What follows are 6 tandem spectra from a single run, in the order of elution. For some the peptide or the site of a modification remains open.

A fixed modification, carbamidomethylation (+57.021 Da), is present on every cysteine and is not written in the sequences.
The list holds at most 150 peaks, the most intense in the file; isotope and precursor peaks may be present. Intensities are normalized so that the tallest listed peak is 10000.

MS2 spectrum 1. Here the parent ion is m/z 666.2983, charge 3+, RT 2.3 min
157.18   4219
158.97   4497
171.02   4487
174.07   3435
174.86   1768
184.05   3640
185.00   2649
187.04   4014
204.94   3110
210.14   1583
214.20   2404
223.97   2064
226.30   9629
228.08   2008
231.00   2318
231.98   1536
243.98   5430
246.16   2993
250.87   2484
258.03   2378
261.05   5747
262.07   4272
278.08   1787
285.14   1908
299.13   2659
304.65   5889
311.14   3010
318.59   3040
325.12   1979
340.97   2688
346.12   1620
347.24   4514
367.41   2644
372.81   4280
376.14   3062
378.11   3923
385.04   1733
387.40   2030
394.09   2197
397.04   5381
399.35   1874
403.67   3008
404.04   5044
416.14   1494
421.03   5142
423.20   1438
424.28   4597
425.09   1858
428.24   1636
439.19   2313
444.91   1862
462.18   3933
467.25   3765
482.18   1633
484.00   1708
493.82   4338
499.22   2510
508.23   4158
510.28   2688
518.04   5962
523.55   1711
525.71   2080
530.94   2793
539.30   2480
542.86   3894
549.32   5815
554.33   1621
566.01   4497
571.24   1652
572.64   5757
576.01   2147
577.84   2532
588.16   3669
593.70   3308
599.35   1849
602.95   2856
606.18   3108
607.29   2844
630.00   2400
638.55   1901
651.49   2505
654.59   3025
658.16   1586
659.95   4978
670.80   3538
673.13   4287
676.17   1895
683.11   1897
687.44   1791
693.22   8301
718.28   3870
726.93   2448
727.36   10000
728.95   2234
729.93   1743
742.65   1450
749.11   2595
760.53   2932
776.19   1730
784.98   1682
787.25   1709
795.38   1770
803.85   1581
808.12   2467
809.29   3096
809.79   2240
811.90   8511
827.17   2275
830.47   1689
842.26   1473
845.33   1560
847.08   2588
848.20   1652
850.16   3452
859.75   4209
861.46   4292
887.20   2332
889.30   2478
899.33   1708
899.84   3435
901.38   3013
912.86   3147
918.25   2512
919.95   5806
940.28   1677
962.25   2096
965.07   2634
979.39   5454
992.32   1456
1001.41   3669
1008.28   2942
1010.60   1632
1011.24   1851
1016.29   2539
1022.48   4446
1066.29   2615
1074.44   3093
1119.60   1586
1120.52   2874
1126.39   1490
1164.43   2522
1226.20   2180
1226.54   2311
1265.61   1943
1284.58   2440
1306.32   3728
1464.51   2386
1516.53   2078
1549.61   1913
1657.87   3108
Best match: ASSTTPKGNSSNGN(deam)SGSNSNK
Confidence: 50%
Also possible: ASSTTPKGNSSN(deam)GNSGSNSNK, 45%
The doubt is over which residue is modified.
Explained peaks, taking the likeliest candidate:
mz,ion
158.97,b2
228.08,b3-H2O
246.16,b3
261.05,y2
347.24,b4 or y7^2
462.18,y4
549.32,y5
606.18,y6
673.13,b7
676.17,y7-NH3
693.22,y7
726.93,y15^2
808.12,y8
919.95,y19^2
979.39,y10
1066.29,y11
1549.61,y16

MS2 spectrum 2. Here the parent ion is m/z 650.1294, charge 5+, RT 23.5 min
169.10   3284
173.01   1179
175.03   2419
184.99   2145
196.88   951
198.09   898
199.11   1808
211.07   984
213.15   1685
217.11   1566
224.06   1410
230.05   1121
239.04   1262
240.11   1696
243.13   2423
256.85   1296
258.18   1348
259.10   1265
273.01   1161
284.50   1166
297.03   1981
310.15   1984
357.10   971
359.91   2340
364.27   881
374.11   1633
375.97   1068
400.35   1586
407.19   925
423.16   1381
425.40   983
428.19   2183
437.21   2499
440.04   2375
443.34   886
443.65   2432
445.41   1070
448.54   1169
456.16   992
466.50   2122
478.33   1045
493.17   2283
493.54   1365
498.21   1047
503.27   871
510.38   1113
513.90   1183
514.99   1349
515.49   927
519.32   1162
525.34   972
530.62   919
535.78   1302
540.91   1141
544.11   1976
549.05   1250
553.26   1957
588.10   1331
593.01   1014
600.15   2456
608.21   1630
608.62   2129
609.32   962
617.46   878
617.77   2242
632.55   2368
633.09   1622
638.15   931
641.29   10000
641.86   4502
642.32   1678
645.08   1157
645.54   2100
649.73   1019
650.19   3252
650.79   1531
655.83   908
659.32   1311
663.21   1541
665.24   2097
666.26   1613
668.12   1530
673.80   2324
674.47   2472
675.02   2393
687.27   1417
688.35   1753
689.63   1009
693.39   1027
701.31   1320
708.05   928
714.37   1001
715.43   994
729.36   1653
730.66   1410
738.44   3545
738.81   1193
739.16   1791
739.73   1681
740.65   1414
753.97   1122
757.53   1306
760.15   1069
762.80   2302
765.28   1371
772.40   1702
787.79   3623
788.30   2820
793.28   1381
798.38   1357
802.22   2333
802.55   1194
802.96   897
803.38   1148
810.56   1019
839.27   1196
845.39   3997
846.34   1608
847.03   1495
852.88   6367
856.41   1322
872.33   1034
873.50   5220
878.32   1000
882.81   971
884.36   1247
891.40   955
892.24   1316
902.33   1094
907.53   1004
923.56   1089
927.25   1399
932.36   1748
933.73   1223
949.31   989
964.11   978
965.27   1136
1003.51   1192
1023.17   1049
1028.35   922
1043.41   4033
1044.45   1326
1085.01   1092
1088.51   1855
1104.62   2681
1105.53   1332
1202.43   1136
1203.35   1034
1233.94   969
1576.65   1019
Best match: KSKVEDKPFEETGVEPVLETASSSAHSTQK selected as M+1
Confidence: 99%
Theoretical neutral mass: 3244.6099 Da
Explained peaks:
mz,ion
443.34,b4
600.15,y5
687.27,b6
738.44,b13^2
787.79,b14^2
845.39,y8
846.34,y8 isotope
852.88,b15^2
932.36,y9
965.27,y19^2
1003.51,y10
1104.62,y11
1105.53,y11 isotope

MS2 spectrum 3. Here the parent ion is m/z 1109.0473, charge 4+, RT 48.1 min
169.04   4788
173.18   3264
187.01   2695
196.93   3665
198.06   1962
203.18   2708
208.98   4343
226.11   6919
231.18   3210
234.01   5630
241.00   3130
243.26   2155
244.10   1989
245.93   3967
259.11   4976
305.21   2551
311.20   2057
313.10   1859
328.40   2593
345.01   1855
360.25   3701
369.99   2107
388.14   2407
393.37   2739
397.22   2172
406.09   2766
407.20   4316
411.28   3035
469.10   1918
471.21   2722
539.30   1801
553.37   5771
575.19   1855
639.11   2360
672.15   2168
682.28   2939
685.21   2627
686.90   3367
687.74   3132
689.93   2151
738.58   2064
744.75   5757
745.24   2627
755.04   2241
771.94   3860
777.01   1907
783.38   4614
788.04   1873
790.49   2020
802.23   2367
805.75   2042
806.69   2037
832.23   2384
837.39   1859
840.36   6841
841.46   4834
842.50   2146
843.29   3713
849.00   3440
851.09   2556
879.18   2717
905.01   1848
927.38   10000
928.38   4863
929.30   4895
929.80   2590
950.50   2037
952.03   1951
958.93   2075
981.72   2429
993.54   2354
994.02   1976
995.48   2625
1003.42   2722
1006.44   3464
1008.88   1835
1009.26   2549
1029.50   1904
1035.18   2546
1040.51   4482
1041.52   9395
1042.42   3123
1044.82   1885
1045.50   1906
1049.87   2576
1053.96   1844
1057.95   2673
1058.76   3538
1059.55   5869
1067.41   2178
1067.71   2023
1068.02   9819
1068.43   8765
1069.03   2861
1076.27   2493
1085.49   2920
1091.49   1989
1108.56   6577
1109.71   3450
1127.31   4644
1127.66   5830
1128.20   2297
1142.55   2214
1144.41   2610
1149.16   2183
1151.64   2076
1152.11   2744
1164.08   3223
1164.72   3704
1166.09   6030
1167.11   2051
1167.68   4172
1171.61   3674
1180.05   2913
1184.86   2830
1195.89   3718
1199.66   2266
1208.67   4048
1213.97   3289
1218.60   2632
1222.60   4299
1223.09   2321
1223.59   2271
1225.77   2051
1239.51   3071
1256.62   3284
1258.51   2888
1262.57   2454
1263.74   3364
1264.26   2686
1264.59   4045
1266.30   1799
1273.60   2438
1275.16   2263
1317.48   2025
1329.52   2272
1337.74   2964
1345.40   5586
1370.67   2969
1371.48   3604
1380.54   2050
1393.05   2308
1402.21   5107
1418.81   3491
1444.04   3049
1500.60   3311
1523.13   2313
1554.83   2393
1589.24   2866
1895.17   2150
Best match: NKGNVQN(deam)IHKEDKPLSLSMPVITEEEENESLSGTEFTASK selected as M+2
Confidence: 45%
Also possible: NKGN(deam)VQNIHKEDKPLSLSMPVITEEEENESLSGTEFTASK selected as M+2, 30%; NKGNVQ(deam)NIHKEDKPLSLSMPVITEEEENESLSGTEFTASK selected as M+2, 10%
Explained peaks, taking the likeliest candidate:
mz,ion
234.01,y2
243.26,b2
305.21,y3
388.14,y4-H2O
397.22,b4-NH3
406.09,y4
553.37,y5
682.28,y6
689.93,b12^2
783.38,y7
840.36,y8
927.38,y9
928.38,y9 isotope
958.93,b17^2
1006.44,b9
1040.51,y10
1068.02,b19^2
1127.66,y11
1149.16,y21^2
1166.09,b21^2
1222.60,b22^2
1256.62,y12
1258.51,y23^2 or y34-H2O^3
1263.74,b11
1264.26,b23-H2O^2 or y34^3
1273.60,b23^2
1337.74,b24^2
1370.67,y13
1402.21,b25^2

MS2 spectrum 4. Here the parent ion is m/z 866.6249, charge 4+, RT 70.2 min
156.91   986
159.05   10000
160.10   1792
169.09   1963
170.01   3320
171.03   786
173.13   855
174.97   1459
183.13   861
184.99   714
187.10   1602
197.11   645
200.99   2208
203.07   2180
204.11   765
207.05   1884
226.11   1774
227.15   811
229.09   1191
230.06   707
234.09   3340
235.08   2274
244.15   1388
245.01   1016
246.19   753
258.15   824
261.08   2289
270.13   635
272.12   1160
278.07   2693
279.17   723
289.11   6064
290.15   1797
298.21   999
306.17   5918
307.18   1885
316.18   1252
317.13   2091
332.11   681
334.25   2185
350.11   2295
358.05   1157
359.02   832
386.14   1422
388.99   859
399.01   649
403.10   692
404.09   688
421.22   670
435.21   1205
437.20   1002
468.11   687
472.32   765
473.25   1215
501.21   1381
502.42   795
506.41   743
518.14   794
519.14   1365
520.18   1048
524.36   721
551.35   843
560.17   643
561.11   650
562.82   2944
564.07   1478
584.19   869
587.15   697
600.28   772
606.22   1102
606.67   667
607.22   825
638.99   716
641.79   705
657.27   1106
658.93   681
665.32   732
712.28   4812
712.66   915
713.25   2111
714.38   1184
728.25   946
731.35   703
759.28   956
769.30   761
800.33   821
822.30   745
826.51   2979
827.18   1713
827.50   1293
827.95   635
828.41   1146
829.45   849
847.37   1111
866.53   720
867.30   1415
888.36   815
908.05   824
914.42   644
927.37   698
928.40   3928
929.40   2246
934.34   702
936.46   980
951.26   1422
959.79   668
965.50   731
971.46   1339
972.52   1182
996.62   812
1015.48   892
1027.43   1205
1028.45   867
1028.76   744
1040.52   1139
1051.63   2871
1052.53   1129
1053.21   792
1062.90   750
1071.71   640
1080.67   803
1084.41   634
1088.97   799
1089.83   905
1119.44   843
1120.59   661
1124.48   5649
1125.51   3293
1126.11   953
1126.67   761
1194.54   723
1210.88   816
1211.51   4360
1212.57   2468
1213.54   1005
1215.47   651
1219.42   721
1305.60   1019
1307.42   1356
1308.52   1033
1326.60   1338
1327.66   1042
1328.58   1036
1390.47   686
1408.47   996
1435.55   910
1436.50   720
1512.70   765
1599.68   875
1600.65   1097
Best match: WFSDLSDSSFDFKGEDSWDSPVTDYRDMK selected as M+1
Confidence: 90%
Theoretical neutral mass: 3461.4670 Da
Explained peaks:
mz,ion
159.05,imm(W)
197.11,y3^2
261.08,y2-NH3
278.07,y2
306.17,a2
334.25,b2
403.10,b3-H2O
421.22,b3
518.14,b4-H2O
562.82,y9^2
606.22,y10^2
712.28,y5
800.33,y13^2
827.18,y6
928.40,y7
929.40,y7 isotope
1027.43,y8
1028.45,y8 isotope
1124.48,y9
1125.51,y9 isotope
1194.54,y10-NH3
1211.51,y10
1212.57,y10 isotope
1219.42,y20^2
1326.60,y11
1327.66,y11 isotope
1599.68,y13

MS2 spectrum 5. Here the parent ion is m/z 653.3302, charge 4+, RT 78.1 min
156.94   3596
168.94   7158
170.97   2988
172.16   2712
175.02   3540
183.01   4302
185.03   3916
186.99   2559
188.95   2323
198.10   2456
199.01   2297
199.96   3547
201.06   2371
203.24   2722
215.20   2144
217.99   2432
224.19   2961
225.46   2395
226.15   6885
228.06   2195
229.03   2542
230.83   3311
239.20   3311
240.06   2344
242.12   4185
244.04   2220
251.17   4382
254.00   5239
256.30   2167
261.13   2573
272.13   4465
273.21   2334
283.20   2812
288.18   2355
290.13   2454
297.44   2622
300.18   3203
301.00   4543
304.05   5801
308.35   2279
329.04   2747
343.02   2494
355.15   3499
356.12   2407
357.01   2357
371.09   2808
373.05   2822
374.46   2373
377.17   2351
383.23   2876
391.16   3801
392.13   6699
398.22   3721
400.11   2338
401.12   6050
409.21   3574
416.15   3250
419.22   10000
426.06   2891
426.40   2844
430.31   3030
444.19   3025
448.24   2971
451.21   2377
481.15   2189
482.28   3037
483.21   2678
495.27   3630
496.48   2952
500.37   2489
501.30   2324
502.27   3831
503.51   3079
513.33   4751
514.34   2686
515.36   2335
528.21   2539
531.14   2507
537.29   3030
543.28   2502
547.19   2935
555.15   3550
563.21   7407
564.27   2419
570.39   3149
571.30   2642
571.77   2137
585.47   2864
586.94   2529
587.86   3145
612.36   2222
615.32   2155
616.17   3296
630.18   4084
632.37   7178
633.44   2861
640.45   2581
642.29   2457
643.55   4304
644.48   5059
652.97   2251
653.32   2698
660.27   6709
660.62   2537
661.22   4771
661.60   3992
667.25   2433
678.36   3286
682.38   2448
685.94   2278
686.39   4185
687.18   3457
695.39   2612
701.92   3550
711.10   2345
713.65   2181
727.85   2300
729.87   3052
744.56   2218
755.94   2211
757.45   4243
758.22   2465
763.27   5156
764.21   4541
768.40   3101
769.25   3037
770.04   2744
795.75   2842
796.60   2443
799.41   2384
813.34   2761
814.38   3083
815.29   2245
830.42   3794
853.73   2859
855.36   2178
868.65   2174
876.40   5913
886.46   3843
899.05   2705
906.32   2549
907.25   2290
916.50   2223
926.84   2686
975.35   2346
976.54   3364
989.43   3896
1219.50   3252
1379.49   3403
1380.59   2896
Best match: KLPSSFPAGMDVDKFLLSLHYDE selected as M+1
Confidence: 99%
Theoretical neutral mass: 2608.2883 Da
Explained peaks:
mz,ion
224.19,b2-H2O
242.12,b2
426.06,y3
495.27,b5-H2O or y8^2
513.33,b5
563.21,y4
564.27,y4 isotope
660.27,b6
757.45,b7
763.27,y6
876.40,y7
926.84,y16^2
989.43,y8

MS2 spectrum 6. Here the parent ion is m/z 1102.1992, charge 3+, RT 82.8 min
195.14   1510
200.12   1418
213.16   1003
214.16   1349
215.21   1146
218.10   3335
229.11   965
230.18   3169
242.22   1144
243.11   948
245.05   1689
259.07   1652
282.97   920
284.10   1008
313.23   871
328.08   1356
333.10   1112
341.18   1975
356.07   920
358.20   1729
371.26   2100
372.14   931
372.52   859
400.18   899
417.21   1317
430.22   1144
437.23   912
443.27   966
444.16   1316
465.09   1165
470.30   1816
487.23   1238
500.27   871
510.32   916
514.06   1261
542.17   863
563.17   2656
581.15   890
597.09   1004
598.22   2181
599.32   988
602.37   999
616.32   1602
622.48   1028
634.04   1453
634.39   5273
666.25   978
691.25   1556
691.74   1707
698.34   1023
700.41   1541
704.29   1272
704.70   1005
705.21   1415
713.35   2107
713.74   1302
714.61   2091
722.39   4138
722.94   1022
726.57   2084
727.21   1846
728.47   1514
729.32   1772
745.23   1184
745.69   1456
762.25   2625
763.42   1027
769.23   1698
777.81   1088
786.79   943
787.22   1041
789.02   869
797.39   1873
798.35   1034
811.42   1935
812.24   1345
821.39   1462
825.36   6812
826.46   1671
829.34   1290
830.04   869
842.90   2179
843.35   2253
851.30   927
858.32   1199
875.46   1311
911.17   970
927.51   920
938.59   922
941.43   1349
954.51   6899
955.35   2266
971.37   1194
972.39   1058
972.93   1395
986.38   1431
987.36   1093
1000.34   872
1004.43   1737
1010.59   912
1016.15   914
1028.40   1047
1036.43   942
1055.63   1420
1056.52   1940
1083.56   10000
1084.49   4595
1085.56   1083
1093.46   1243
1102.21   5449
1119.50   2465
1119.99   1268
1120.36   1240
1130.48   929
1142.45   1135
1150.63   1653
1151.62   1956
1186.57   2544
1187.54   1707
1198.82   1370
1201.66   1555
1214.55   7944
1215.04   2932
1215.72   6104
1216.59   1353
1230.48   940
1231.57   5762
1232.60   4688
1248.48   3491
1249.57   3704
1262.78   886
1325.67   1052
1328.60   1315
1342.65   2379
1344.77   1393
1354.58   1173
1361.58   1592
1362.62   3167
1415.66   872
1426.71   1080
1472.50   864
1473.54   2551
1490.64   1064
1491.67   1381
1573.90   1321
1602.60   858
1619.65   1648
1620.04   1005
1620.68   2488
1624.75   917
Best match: RALEQQVEEMKTQLEELEDELQATEDAK selected as M+1
Confidence: 80%
Also possible: RALEQQVEEMKTQ(deam)LEELEDELQATEDAK, 5%
Deamidation and a 13C precursor both add about 1 Da.
Explained peaks, taking the likeliest candidate:
mz,ion
200.12,a2 or y2-H2O
218.10,y2
313.23,a3
333.10,y3
341.18,b3
444.16,y4-H2O
470.30,b4
563.17,y5
598.22,b5
599.32,b5 isotope
634.39,y6
722.39,b12^2
762.25,y7
763.42,y7 isotope
825.36,b7
826.46,b7 isotope
842.90,b14^2
875.46,y8
954.51,b8
955.35,b8 isotope
1004.43,y9
1028.40,b17^2
1083.56,b9
1084.49,b9 isotope
1119.50,y10
1150.63,b19^2
1214.55,b10
1215.04,b20^2
1230.48,y11-H2O
1248.48,y11
1325.67,b11-NH3
1342.65,b11
1361.58,y12
1362.62,b23-H2O^2 or b23-NH3^2
1426.71,b12-NH3
1490.64,y13
1619.65,y14

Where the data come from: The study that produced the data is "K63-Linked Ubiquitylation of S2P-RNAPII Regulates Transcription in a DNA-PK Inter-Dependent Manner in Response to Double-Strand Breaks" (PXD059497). Species sampled: Homo sapiens. Cell lysis, immunoprecipitation with anti-S2P-RNAPII or IgG, on-bead digestion; EvoSep ONE LC coupled to Orbitrap Fusion Lumos with FAIMS Pro, label-free quantitation. Conditions of this sample: strain: U2OS; material: cell lysate immunoprecipitate; treatment: untreated control; antibody: control IgG; extract: immunoprecipitation, on-bead digestion. The digestion used trypsin. Acquired on Orbitrap Fusion Lumos with HCD. MS2 resolution: low (0.5 m/z tolerance).